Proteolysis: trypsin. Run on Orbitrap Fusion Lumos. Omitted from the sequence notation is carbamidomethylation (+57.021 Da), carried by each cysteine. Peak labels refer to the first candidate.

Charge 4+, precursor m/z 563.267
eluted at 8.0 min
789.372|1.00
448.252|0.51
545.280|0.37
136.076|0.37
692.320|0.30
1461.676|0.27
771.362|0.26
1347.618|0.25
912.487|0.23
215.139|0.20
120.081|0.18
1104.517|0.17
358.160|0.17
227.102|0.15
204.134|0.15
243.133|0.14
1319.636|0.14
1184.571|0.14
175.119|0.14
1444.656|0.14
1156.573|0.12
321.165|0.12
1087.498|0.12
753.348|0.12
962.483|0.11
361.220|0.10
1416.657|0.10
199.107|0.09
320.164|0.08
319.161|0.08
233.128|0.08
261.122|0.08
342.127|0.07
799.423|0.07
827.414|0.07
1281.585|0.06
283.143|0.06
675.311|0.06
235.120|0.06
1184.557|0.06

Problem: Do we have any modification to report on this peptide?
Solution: No, there is none to report.

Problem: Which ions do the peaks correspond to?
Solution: 175.119 = y1 +R; 361.220 = y3 +SV; 448.252 = y4 +S; 692.320 = y6 +ED; 789.372 = y7 +P; 243.133 = b2 +LE; 358.160 = b3 +D; 1184.571 = b10; 1461.676 = b12 +YN; 771.362 = y7-H2O; 1444.656 = b12-NH3; 215.139 = a2; 1156.573 = a10; 199.107 = internal PE-CO; 227.102 = internal PE; 233.128 = internal PY-CO; 235.120 = internal PH; 261.122 = internal PY; 342.127 = internal EDP; 120.081 = imm. F; 136.076 = imm. Y

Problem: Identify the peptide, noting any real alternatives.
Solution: LEDPHGKPYFYNPEDSSVR
Confidence in the match: confident

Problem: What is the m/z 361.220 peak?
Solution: m/z 361.220 is due to y3, that is, the last 3 residues (SVR), charge 1+.

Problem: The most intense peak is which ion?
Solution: The peak at m/z 789.372 comes from y7, that is, the last 7 residues (PEDSSVR), charge 1+.

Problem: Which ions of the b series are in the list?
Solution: b2, b3, b10 and b12.